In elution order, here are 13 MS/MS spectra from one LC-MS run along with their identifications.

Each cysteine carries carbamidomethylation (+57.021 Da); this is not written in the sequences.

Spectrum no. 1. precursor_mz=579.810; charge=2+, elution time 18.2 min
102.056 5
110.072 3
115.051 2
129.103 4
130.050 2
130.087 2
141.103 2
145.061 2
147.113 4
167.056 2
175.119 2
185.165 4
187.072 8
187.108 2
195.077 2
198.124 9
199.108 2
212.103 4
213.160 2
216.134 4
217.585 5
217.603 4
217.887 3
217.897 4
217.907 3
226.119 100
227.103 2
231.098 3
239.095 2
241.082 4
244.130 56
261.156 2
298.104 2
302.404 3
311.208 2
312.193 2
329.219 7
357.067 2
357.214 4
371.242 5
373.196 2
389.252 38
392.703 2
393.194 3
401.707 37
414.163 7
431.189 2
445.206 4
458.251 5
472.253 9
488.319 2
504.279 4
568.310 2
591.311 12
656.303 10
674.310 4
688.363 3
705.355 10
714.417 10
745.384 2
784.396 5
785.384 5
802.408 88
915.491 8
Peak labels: 147.113: y1 +K, 389.252: y2 +K[GG], 504.279: y3 +D, 591.311: y4 +S, 705.355: y5 +N, 802.408: y6 +P, 401.707: y6^2, 915.491: y7 +L, 458.251: y7^2, 145.061: b2 +GS, 244.130: b3 +V, 357.214: b4 +L, 568.310: b6 +PN, 129.103: y1-H2O, 130.087: y1-NH3, 371.242: y2-H2O, 784.396: y6-H2O, 785.384: y6-NH3, 392.703: y6-H2O^2, 393.194: y6-NH3^2, 226.119: b3-H2O, 216.134: a3, 329.219: a4, 185.165: int. VL-CO, 187.108: int. SV, 212.103: int. PN, 213.160: int. VL, 414.163: int. PNSD, 445.206: int. SDK[GG], 656.303: int. PNSDK[GG]
Rank 1: GSVLPNSDK[GG]K
How sure: high
PTMs: a diglycine remnant of ubiquitin on K9; Share of listed intensity explained: 79%; Residues the ladder does not order: G1-S2

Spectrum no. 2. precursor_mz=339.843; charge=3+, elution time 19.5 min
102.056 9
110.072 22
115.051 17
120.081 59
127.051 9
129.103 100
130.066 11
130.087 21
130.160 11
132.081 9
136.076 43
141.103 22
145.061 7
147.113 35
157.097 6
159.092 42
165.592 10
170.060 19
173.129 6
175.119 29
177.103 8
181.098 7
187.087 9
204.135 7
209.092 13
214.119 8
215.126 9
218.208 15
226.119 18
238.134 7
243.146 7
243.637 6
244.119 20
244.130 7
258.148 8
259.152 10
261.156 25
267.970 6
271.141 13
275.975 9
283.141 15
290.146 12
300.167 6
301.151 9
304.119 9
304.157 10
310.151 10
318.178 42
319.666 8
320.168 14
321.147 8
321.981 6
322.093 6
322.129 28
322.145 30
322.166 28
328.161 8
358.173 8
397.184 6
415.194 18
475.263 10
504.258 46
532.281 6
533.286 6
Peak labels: 147.113: y1 +K, 261.156: y2 +N, 318.178: y3 +G, 504.258: y4 +W, 358.173: b2 +DK[GG], 415.194: b3 +G, 129.103: y1-H2O, 130.087: y1-NH3, 243.146: y2-H2O, 244.130: y2-NH3, 300.167: y3-H2O, 301.151: y3-NH3, 244.119: y4-NH3^2, 322.166: y6-NH3^2, 397.184: b3-H2O, 159.092: Imm-W
Rank 1: DK[GG]GVWGNK
How sure: high
PTMs: a diglycine remnant of ubiquitin on K2; Share of listed intensity explained: 40%; Residues the ladder does not order: D1-K2

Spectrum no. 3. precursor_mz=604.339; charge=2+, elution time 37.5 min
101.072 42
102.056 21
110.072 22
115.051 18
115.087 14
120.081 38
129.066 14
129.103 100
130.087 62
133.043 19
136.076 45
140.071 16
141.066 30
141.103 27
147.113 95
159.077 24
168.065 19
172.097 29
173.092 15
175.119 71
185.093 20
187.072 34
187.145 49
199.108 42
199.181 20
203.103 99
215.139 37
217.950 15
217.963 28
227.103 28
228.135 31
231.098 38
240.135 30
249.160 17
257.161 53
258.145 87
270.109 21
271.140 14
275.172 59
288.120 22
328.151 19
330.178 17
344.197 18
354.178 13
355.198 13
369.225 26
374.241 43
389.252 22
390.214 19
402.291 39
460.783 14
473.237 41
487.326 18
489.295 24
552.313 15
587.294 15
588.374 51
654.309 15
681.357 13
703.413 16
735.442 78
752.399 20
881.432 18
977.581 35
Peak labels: 147.113: y1 +K, 275.172: y2 +Q, 374.241: y3 +V, 487.326: y4 +L, 588.374: y5 +T, 735.442: y6 +F, 977.581: y7 +K[GG], 489.295: y7^2, 231.098: b2 +TE, 473.237: b3 +K[GG], 129.103: y1-H2O, 130.087: y1-NH3, 257.161: y2-H2O, 258.145: y2-NH3, 203.103: a2, 101.072: Imm-Q, 102.056: Imm-E, 120.081: Imm-F
Rank 1: TEK[GG]FTLVQK
How sure: high
PTMs: a diglycine remnant of ubiquitin on K3; Share of listed intensity explained: 48%; Residues the ladder does not order: T1-E2

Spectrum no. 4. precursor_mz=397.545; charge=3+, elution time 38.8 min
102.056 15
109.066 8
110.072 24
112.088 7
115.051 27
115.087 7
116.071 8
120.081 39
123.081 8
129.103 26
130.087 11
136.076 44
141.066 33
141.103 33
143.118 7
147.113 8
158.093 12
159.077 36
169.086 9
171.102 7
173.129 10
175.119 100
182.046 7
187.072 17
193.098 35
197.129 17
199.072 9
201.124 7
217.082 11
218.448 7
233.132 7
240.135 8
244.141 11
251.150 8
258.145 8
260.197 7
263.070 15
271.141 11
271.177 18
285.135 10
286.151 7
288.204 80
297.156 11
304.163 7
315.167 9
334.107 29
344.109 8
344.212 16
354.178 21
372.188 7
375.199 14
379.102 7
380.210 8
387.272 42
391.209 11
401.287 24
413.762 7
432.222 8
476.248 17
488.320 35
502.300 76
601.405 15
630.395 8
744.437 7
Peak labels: 175.119: y1 +R, 288.204: y2 +I, 387.272: y3 +V, 502.300: y4 +D, 744.437: y5 +K[GG], 187.072: b2 +AD, 334.107: b3 +M[Oxidation], 158.093: y1-NH3, 271.177: y2-NH3, 159.077: a2, 112.088: Imm-R-NH3
Rank 1: ADM[Oxidation]LK[GG]DVIR
How sure: high
PTMs: oxidation on M3 and a diglycine remnant of ubiquitin on K5; Share of listed intensity explained: 36%; Residues the ladder does not order: A1-D2

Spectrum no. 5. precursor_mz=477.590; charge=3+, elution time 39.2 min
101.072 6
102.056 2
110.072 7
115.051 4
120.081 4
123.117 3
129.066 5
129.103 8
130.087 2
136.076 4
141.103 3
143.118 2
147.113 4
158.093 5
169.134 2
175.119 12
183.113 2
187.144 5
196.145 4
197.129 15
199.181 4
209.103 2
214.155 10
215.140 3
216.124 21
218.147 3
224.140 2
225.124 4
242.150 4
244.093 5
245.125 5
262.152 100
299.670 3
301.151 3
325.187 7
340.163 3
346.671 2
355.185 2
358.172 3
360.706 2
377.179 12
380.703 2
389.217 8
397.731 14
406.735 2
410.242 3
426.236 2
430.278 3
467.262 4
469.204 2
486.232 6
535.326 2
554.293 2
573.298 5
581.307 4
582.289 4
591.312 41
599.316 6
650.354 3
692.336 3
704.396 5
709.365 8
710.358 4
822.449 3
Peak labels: 175.119: y1 +R, 262.152: y2 +S, 377.179: y3 +D, 591.312: y5 +LT, 704.396: y6 +I, 242.150: b2 +QI, 599.316: b4 +K[GG]D, 158.093: y1-NH3, 245.125: y2-NH3, 573.298: y5-H2O, 224.140: b2-H2O, 225.124: b2-NH3, 467.262: b3-NH3, 581.307: b4-H2O, 582.289: b4-NH3, 709.365: b5-H2O, 355.185: b5-H2O^2, 822.449: b6-H2O, 101.072: a1, 214.155: a2, 187.144: int. LT-CO, 197.129: int. LT-H2O, 215.140: int. LT, 244.093: int. DQ, 358.172: int. K[GG]D, 486.232: int. K[GG]DQ
Rank 1: QIK[GG]DQILTDSR
How sure: high
PTMs: a diglycine remnant of ubiquitin on K3; Share of listed intensity explained: 64%; Residues the ladder does not order: Q1-I2, K3-D4, L7-T8

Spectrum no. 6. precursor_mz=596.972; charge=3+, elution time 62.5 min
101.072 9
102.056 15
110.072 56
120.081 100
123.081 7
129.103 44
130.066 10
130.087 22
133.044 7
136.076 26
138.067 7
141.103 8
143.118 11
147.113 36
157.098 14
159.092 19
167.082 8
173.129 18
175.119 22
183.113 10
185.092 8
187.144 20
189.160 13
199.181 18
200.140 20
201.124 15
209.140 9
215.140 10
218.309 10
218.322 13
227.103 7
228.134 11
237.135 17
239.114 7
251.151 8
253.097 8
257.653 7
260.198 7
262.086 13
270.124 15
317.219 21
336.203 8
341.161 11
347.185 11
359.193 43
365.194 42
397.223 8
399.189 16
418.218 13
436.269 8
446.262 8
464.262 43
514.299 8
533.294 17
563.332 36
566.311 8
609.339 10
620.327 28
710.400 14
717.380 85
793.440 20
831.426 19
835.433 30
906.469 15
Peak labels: 147.113: y1 +K, 260.198: y2 +L, 317.219: y3 +G, 446.262: y4 +E, 533.294: y5 +S, 620.327: y6 +S, 717.380: y7 +P, 359.193: y7^2, 831.426: y8 +N, 228.134: b2 +NL, 365.194: b3 +H, 464.262: b4 +V, 563.332: b5 +V, 710.400: b6 +F, 129.103: y1-H2O, 130.087: y1-NH3, 347.185: b3-H2O, 793.440: b7-H2O, 397.223: b7-H2O^2, 200.140: a2, 436.269: a4, 157.098: int. PS-CO, 167.082: int. PS-H2O, 185.092: int. PS, 209.140: int. HV-CO, 237.135: int. HV, 251.151: int. LH, 262.086: int. M[Oxidation]N, 336.203: int. HVV, 102.056: Imm-E, 110.072: Imm-H, 120.081: Imm-F
Rank 1: NLHVVFTM[Oxidation]NPSSEGLK
How sure: high
PTMs: oxidation on M8; Share of listed intensity explained: 66%; Residues the ladder does not order: N1-L2, T7-M8

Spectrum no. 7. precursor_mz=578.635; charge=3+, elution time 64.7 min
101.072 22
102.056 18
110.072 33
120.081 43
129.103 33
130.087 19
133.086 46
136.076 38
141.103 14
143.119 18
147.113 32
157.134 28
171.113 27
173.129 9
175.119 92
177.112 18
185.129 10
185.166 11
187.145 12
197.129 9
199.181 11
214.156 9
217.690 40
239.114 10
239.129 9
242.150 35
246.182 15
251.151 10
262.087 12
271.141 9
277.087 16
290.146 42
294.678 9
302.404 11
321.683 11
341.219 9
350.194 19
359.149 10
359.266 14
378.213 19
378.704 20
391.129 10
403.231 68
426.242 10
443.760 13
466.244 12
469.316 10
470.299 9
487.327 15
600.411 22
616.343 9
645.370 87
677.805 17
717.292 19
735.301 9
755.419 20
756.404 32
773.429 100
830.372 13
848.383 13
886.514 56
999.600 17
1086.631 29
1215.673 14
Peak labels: 175.119: y1 +R, 290.146: y2 +D, 403.231: y3 +L, 645.370: y4 +K[GG], 773.429: y5 +Q, 886.514: y6 +L, 443.760: y6^2, 999.600: y7 +L, 1086.631: y8 +S, 1215.673: y9 +E, 171.113: b2 +IG, 735.301: b7, 848.383: b8 +L, 755.419: y5-H2O, 756.404: y5-NH3, 378.213: y5-H2O^2, 378.704: y5-NH3^2, 717.292: b7-H2O, 830.372: b8-H2O, 143.119: a2, 214.156: int. LQ-CO, 242.150: int. LQ, 262.087: int. NM[Oxidation], 277.087: int. M[Oxidation]E, 391.129: int. NM[Oxidation]E, 101.072: Imm-Q, 102.056: Imm-E
Rank 1: IGSNM[Oxidation]ESLLQK[GG]LDR
How sure: high
PTMs: oxidation on M5 and a diglycine remnant of ubiquitin on K11; Share of listed intensity explained: 56%; Residues the ladder does not order: I1-G2, S3-M5

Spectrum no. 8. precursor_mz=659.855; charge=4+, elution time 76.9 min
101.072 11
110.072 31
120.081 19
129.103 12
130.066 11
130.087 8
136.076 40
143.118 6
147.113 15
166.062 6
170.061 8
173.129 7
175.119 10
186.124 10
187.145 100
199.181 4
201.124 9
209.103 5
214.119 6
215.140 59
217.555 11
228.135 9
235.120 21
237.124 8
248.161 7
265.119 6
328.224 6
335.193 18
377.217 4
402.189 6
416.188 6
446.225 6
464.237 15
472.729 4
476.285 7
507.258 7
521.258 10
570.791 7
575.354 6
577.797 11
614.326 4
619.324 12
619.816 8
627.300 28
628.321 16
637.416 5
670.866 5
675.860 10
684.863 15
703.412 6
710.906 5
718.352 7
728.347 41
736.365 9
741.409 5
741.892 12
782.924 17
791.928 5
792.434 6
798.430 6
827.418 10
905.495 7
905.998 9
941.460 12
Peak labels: 147.113: y1 +K, 248.161: y2 +T, 335.193: y3 +S, 464.237: y4 +E, 627.300: y5 +Y, 728.347: y6 +T, 827.418: y7 +V, 941.460: y8 +N, 215.140: b2 +TI, 328.224: b3 +L, 628.321: b12^2, 684.863: b13^2 +L, 741.409: b14^2 +L, 791.928: b15^2 +T, 905.495: b17^2 +LN, 129.103: y1-H2O, 130.087: y1-NH3, 446.225: y4-H2O, 675.860: b13-H2O^2, 782.924: b15-H2O^2, 187.145: a2, 173.129: int. VT-CO, 186.124: int. NV-CO, 201.124: int. VT, 214.119: int. NV, 228.135: int. LN, 235.120: int. PH, 237.124: int. TY-CO, 265.119: int. TY, 110.072: Imm-H, 120.081: Imm-F, 136.076: Imm-Y, 792.434: b15^2+i, 905.998: b17^2+i
Rank 1: TILPHGASFHGHLLTLNVTYESTK
How sure: high
PTMs: none; Share of listed intensity explained: 73%; Residues the ladder does not order: T1-I2, P4-H12

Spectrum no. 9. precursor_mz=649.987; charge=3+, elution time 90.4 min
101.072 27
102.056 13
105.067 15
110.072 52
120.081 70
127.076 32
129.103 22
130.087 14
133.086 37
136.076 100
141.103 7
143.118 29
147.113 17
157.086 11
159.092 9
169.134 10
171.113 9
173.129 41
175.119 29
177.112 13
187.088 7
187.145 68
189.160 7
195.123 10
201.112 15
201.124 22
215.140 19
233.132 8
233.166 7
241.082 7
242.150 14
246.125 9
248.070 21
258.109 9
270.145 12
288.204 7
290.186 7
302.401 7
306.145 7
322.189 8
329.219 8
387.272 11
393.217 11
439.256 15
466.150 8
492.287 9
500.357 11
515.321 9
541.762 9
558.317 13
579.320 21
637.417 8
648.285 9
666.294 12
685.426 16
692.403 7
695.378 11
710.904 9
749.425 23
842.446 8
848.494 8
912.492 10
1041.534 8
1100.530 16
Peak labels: 147.113: y1 +K, 393.217: y3 +M[Oxidation]V, 492.287: y4 +V, 579.320: y5 +S, 692.403: y6 +L, 749.425: y7 +G, 912.492: y8 +Y, 1041.534: y9 +E, 248.070: b2 +SC, 666.294: b6, 129.103: y1-H2O, 130.087: y1-NH3, 329.219: y3-CH4SO, 515.321: y5-CH4SO, 685.426: y7-CH4SO, 848.494: y8-CH4SO, 842.446: y15-NH3^2, 648.285: b6-H2O, 306.145: int. TGF, 101.072: Imm-Q, 102.056: Imm-E, 120.081: Imm-F, 136.076: Imm-Y
Rank 1: SCLTGFLQEYGLSVM[Oxidation]VK
How sure: fairly high
PTMs: oxidation on M15; Share of listed intensity explained: 41%; Residues the ladder does not order: S1-C2, L3-F6, L7-Q8, M15-V16

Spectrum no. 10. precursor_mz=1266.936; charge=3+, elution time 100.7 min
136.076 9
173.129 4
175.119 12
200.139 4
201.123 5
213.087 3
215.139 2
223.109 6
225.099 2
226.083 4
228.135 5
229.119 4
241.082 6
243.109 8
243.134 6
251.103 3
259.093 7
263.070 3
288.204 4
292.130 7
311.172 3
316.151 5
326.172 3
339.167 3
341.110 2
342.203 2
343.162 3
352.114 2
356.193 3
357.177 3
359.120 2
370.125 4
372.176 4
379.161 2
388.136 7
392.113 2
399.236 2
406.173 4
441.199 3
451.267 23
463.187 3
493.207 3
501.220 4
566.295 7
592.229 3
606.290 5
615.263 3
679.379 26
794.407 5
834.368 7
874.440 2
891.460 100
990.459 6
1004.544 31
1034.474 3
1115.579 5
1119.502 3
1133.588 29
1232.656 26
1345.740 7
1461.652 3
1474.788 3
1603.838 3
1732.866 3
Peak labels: 175.119: y1 +R, 288.204: y2 +L, 451.267: y3 +Y, 566.295: y4 +D, 679.379: y5 +L, 794.407: y6 +D, 891.460: y7 +P, 1004.544: y8 +L, 1133.588: y9 +E, 1232.656: y10 +V, 1345.740: y11 +I, 1474.788: y12 +E, 1603.838: y13 +E, 1732.866: y14 +E, 201.123: b2 +SL, 316.151: b3 +D, 463.187: b4 +M[Oxidation], 592.229: b5 +E, 834.368: b6 +K[GG], 990.459: b8 +GV, 1119.502: b9 +E, 1461.652: b12 +NDL, 874.440: y7-NH3, 1115.579: y9-H2O, 173.129: a2, 200.139: int. NI-CO, 213.087: int. PD, 215.139: int. IE-CO, 223.109: int. SY-CO, 228.135: int. NI, 229.119: int. LD, 241.082: int. EE-H2O, 243.109: int. QN, 243.134: int. IE, 251.103: int. SY, 259.093: int. EE, 263.070: int. DM[Oxidation], 292.130: int. YQ, 326.172: int. LPD, 339.167: int. NIE-H2O, 341.110: int. END-H2O, 342.203: int. EIV, 343.162: int. VEN, 356.193: int. QNI, 357.177: int. NIE, 359.120: int. END, 370.125: int. EEE-H2O, 372.176: int. IEE, 379.161: int. SYQ, 388.136: int. EEE, 392.113: int. DM[Oxidation]E, 399.236: int. K[GG]GV, 406.173: int. YQN, 441.199: int. PDLD, 493.207: int. SYQN, 501.220: int. IEEE, 136.076: Imm-Y
Rank 1: SLDM[Oxidation]EK[GG]GVENDLSYQNIEEEIVELPDLDYLR
How sure: high
PTMs: oxidation on M4 and a diglycine remnant of ubiquitin on K6; Share of listed intensity explained: 96%; Residues the ladder does not order: S1-L2, G7-V8, N10-L12, S13-I17

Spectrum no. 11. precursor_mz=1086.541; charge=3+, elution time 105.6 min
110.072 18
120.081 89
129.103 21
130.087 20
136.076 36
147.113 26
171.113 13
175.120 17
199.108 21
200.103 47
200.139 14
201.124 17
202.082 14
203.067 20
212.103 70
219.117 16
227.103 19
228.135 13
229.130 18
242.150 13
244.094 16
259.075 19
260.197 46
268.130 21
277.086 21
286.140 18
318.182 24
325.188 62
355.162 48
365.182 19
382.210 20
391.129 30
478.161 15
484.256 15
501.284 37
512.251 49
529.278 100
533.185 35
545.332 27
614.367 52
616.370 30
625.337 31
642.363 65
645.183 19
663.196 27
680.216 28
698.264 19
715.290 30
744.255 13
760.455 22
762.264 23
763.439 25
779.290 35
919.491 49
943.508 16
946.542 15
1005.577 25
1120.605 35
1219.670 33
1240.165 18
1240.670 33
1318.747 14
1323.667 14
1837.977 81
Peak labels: 147.113: y1 +K, 260.197: y2 +L, 545.332: y5 +GDI, 616.370: y6 +A, 763.439: y7 +F, 1005.577: y8 +K[GG], 1120.605: y9 +D, 1219.670: y10 +V, 1318.747: y11 +V, 1837.977: y16, 919.491: y16^2, 1240.165: y22^2, 203.067: b2 +DS, 533.185: b5 +SNE, 680.216: b6 +M[Oxidation], 779.290: b7 +V, 129.103: y1-H2O, 130.087: y1-NH3, 663.196: b6-NH3, 715.290: b7-CH4SO, 762.264: b7-NH3, 244.094: int. AGD, 268.130: int. PTS-H2O, 286.140: int. PTS, 318.182: int. LGF, 325.188: int. PNL, 382.210: int. PNLG, 391.129: int. NEM[Oxidation], 478.161: int. SNEM[Oxidation], 529.278: int. PNLGF, 642.363: int. PNLGFI, 120.081: Imm-F, 1240.670: y22^2+i
Rank 1: DSSNEM[Oxidation]VPNLGFIPTSSFVVDK[GG]FAGDILK
How sure: high
PTMs: oxidation on M6 and a diglycine remnant of ubiquitin on K22; Share of listed intensity explained: 60%; Residues the ladder does not order: D1-S2, S3-E5, P8-I13, P14-F18, G25-I27

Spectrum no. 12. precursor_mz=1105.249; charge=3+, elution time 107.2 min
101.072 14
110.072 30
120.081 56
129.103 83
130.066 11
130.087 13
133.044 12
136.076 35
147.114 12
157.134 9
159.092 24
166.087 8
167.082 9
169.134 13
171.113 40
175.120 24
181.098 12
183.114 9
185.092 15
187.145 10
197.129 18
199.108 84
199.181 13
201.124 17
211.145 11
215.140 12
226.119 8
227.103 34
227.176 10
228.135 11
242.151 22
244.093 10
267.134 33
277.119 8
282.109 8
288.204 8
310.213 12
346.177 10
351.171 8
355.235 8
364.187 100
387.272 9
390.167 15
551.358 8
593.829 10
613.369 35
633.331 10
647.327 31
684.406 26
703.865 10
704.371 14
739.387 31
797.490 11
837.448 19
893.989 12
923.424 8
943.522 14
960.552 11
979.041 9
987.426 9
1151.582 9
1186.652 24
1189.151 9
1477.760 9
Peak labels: 147.114: y1 +K, 351.171: y3 +GM[Oxidation], 987.426: y8, 227.176: b2 +II, 355.235: b3 +Q, 647.327: b10^2, 703.865: b11^2 +L, 1477.760: b12 +A, 739.387: b12^2, 837.448: b14^2 +PV, 893.989: b15^2 +L, 943.522: b16^2 +V, 979.041: b17^2 +A, 129.103: y1-H2O, 130.087: y1-NH3, 277.119: y2-NH3, 923.424: y8-CH4SO, 551.358: b5-CH4SO, 199.181: a2, 242.151: int. VAA, 310.213: int. PVL, 101.072: Imm-Q, 110.072: Imm-H, 120.081: Imm-F, 136.076: Imm-Y, 159.092: Imm-W, 704.371: b11^2+i
Rank 1: IIQM[Oxidation]LQHFEHLAPVLVAAVSLWATDYGM[Oxidation]K
How sure: fairly high
PTMs: oxidation on M4 and oxidation on M28; Share of listed intensity explained: 43%; Residues the ladder does not order: M4-H10, P13-V14, A18-L21, W22-Y26, G27-M28

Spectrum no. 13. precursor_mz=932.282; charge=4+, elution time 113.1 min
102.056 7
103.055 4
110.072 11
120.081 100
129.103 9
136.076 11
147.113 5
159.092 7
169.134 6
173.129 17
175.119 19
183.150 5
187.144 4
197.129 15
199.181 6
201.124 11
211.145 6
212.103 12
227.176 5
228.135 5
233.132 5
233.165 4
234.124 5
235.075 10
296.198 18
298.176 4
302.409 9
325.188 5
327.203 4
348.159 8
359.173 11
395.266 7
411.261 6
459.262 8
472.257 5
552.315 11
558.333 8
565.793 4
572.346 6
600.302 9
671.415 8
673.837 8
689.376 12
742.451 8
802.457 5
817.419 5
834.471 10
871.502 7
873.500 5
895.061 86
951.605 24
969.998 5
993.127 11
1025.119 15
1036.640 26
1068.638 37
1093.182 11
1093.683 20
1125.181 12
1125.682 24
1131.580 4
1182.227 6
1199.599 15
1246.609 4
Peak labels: 175.119: y1 +R, 895.061: y15^2, 951.605: y16^2 +L, 1025.119: y17^2 +M[Oxidation], 1068.638: y18^2 +S, 1125.181: y19^2 +L, 197.129: b2 +VP, 296.198: b3 +V, 395.266: b4 +V, 558.333: b5 +Y, 671.415: b6 +I, 742.451: b7 +A, 871.502: b8 +E, 993.127: y17-CH4SO^2, 1036.640: y18-CH4SO^2, 1093.182: y19-CH4SO^2, 1199.599: b12-H2O, 169.134: a2, 173.129: int. LS-CO, 183.150: int. LP-CO, 199.181: int. LL-CO, 201.124: int. LS, 211.145: int. LP, 227.176: int. LL, 235.075: int. SM[Oxidation], 298.176: int. PTV, 348.159: int. LSM[Oxidation], 411.261: int. LPTV, 459.262: int. PVVY, 572.346: int. PVVYI, 102.056: Imm-E, 120.081: Imm-F, 136.076: Imm-Y, 1093.683: y19-CH4SO^2+i, 1125.682: y19^2+i
Rank 1: VPVVYIAESDGSFLLSM[Oxidation]LPTVLIIAFLLYTIRR
How sure: fairly high
PTMs: oxidation on M17; Share of listed intensity explained: 75%; Residues the ladder does not order: V1-P2, S9-L14, P19-R32

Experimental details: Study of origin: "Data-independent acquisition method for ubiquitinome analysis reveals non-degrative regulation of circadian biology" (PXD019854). Source organism: Homo sapiens. The study develops a data-independent acquisition workflow for antibody-enriched diGly (ubiquitin remnant) peptides and applies it to TNF signaling and the circadian ubiquitinome in human cell lines. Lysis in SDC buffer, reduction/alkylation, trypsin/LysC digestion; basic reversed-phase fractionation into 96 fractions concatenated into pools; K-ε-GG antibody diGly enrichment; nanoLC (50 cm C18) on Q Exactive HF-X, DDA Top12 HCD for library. Sample conditions: strain: U2OS; material: cells; treatment: MG132 (proteasome inhibitor); dose: 10 µM; time: 4 h; medium: DMEM with 10% fetal bovine serum; extract: diGly (K-ε-GG) antibody enrichment; fraction: pool P2. Protease: trypsin. Acquired with HCD fragmentation.